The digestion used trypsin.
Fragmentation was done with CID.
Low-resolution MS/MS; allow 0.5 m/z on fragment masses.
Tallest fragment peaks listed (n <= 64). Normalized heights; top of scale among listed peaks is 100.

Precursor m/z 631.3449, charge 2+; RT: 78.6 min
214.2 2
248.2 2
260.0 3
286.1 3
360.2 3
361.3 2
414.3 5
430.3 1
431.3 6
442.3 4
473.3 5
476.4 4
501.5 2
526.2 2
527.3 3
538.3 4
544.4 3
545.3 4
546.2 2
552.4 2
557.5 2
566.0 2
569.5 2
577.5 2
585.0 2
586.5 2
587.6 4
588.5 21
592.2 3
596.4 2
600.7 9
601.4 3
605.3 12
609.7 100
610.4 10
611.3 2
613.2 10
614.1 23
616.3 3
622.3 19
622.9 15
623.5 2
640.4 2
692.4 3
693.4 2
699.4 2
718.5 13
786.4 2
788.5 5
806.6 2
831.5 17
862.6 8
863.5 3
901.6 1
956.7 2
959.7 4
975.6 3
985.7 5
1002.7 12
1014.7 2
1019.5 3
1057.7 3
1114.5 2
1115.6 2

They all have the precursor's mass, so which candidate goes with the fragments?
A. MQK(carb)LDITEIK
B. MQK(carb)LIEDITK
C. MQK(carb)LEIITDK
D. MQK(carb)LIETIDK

The answer is B. The b and y ions that match come to 9 for A, 16 for B, 11 for C and 12 for D.

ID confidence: highly likely, 90%
Ion assignments:
361.3 y3
476.4 y4
605.3 y5
718.5 y6
831.5 y7
1002.7 y8
566.0 y9(2+)
260.0 b2
431.3 b3
544.4 b4
1115.6 b9
414.3 b3-NH3
527.3 b4-NH3
640.4 b5-NH3
622.3 p-H2O(2+)